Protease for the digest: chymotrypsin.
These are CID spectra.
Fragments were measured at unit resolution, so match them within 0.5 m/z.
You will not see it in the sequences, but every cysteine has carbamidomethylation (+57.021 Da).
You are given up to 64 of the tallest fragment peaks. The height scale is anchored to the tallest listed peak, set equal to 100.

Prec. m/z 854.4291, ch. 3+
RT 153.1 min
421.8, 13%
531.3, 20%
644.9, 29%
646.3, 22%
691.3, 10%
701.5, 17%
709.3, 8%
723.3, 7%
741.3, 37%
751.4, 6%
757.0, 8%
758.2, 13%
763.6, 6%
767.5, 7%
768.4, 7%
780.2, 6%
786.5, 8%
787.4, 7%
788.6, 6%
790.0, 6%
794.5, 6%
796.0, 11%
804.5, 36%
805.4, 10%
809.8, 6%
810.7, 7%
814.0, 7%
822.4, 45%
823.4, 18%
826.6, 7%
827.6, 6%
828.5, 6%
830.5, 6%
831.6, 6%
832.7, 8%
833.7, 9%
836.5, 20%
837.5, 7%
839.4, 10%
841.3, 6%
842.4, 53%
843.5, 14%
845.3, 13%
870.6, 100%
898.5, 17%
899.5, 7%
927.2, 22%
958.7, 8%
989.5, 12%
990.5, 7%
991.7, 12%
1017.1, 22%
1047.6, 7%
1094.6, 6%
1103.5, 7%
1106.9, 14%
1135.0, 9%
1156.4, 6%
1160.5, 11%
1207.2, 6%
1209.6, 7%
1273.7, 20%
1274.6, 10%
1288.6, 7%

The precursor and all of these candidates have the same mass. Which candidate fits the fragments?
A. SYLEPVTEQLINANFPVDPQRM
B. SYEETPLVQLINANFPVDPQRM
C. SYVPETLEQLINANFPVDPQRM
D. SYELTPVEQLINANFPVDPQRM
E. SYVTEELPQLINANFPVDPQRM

Candidate E. Counting the matched b and y ions gives 16 for A, 15 for B, 17 for C, 17 for D and 20 for E.

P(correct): 0.99
Peak labels: 870.6 y15(2+); 842.4 y7; 822.4 b7; 644.9 y11(2+); 927.2 y16(2+); 646.3 y5; 531.3 y4; 1273.7 b11; 823.4 b7 isotope; 701.5 y12(2+); 843.5 y7 isotope; 1106.9 y19(2+); 421.8 y7(2+); 758.2 y13(2+); 989.5 y8; 991.7 y17(2+); 1160.5 b10; 691.3 b6-H2O; 1274.6 b11 isotope; 709.3 b6; 958.7 b17(2+); 990.5 y8 isotope; 1103.5 y9; 1288.6 y11